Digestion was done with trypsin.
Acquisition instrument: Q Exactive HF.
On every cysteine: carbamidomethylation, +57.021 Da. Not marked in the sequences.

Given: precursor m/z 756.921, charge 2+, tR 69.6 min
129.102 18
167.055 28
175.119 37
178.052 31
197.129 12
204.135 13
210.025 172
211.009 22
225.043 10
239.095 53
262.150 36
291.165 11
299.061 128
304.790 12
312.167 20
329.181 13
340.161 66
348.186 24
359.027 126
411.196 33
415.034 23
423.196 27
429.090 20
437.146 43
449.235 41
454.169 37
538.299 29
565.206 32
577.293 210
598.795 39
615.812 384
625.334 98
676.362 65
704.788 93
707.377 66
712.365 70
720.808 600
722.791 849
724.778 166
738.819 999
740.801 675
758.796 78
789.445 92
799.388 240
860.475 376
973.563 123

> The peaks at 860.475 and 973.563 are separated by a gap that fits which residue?
The difference is 113.088, which corresponds to leucine or isoleucine (L/I), residue mass 113.084.

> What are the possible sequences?
VPGGQTIALVGATGSGK 99%

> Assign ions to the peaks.
129.10 is y1-H2O+, 197.13 is b2+, 204.14 is y2+, 291.17 is y3+, 348.19 is y4+, 449.24 is y5+, 577.29 is y7+, 676.36 is y8+, 707.38 is y16++, 789.45 is y9+, 860.48 is y10+, 973.56 is y11+

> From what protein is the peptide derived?
ATP-binding cassette half-transporter cadmium sensitive 1 (Cds1, Q6VTH1), residues 667 to 683.